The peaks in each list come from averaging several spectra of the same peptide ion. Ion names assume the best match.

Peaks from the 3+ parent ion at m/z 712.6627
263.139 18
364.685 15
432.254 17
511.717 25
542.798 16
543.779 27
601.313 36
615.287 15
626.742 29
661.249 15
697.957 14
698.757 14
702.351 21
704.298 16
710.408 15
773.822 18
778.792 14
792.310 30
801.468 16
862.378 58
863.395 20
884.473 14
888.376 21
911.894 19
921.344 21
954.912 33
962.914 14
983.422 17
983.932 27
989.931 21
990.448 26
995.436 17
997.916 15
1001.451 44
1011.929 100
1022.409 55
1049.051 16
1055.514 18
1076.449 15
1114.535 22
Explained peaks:
- 601.31: y5
- 702.35: y6
- 862.38: y7
- 1022.41: y8
- 511.72: y8++
- 954.91: y16++
- 983.42: y17++
- 1011.93: y18++
- 364.69: b7++
- 1001.45: b10
- 1114.54: b11
- 995.44: b18++
- 863.40: y7 isotope
- 983.93: y17++ isotope
First choice: IGGSYLHSDAIC[+57.0215]C[+57.0215]TPELDK
Match probability: 0.99
PTMs: carbamidomethylation on C12 and carbamidomethylation on C13
Elemental formula: C90H142N24O32S2
Calculated mass: 2134.9663 Da
Matched intensity: 51%
Bond coverage: 10 of 18
Stretches of unproven order: S4-H7, S8-A10, P15-D18

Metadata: Sample: Zea mays. Method used for fragmentation: CID.